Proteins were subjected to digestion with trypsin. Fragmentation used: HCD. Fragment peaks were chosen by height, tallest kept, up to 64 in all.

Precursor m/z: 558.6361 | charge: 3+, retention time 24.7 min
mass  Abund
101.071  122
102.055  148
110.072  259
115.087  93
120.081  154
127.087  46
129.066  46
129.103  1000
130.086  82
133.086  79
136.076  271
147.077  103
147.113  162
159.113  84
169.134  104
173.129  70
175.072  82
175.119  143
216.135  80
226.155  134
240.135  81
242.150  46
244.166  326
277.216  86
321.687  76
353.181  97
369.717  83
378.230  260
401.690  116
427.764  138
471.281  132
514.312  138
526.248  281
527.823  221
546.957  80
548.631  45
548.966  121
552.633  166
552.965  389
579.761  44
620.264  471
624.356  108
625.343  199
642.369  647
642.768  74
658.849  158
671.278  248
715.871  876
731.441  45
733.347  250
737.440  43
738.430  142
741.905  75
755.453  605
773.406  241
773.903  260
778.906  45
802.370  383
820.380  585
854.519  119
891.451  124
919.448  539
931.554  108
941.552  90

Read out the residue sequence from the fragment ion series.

In neutral form, the 3+ precursor at m/z 558.6361 has a mass of 1672.886 Da.

Beginning at water plus a proton (19.018), read the y ions from the C-terminus:
y1 147.113: +128.095 = K
y2 244.166: +97.053 = P
y4 514.312: +270.146 = possibly N + R
y5 642.369: +128.057 = Q
y6 755.453: +113.084 = L/I
y7 854.519: +99.066 = V
y8 941.552: +87.033 = S
From the end of the y ladder to the whole peptide (MH+): 732.34 = a gap that this step does not resolve

From a start of one proton (1.007), the b ions read from the N-terminal end:
b2 175.072: +174.065 = tentatively S + S
b? 620.264: +445.192 = a gap that this step does not resolve
b? 733.347: +113.083 = L/I
b? 820.380: +87.033 = S
b? 919.448: +99.068 = V

Sequence with mass gaps: {174.065}{445.192}LSVLQ{270.146}PK. Each L may be isoleucine.

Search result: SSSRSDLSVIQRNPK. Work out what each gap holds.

174.065 = SS (calculated 174.064)
445.192 = SRSD (calculated 445.192)
270.146 = RN (calculated 270.144)
The whole peptide comes to 1672.886 Da, against 1672.886 measured.

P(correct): 99%
Fragment matches: [(101.071, "Imm-Q"), (129.103, "y1-18"), (130.086, "y1-17"), (147.077, "a2"), (147.113, "y1"), (175.072, "b2"), (226.155, "y2-18"), (242.150, "int IQ"), (244.166, "y2"), (321.687, "y5(2+)"), (369.717, "y6-17(2+)"), (378.230, "y6(2+)"), (401.690, "b8-18(2+)"), (427.764, "y7(2+)"), (471.281, "y8(2+)"), (514.312, "y4"), (527.823, "y9(2+)"), (552.633, "p-18(3+)"), (552.965, "p-17(3+)"), (620.264, "b6"), (625.343, "y5-17"), (642.369, "y5"), (658.849, "b12(2+)"), (715.871, "b13(2+)"), (733.347, "b7"), (738.430, "y6-17"), (741.905, "y13-17(2+)"), (755.453, "y6"), (802.370, "b8-18"), (820.380, "b8"), (854.519, "y7"), (891.451, "a9"), (919.448, "b9"), (941.552, "y8")]